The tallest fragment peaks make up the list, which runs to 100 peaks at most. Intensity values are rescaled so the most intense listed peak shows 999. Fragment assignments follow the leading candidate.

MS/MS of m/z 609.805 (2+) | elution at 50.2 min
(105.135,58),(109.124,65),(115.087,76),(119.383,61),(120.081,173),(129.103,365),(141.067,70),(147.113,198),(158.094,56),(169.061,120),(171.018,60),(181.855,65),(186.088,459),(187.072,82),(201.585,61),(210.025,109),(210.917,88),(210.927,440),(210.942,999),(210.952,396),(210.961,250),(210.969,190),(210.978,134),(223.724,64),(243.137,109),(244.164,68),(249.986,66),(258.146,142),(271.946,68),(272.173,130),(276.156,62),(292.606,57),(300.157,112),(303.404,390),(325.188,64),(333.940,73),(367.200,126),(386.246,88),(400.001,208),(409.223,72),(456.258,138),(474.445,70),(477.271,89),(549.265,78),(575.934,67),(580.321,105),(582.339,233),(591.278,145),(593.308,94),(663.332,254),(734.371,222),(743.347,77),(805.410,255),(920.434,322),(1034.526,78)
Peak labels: 129.103 y(1)-H2O+; 147.113 y(1)+; 158.094 a(2)+; 169.061 b(2)-NH3+; 186.088 b(2)+; 300.157 internal LDA; 477.271 y(5)+; 663.332 y(7)+; 734.371 y(8)+; 805.410 y(9)+; 920.434 y(10)+
Best match: ANLDAAGETGTAK
Estimated probability: 99%
Molecular formula: C49H83N15O21; Calculated mass: 1217.5888 Da; Explained intensity: 28%; Protein match: Fas-associated factor (Faf2, O77047)

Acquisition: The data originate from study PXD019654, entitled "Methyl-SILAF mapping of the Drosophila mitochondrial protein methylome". The biological source of the sample is Drosophila melanogaster. Digestion of the proteins employed trypsin. Peptide fragmentation: HCD.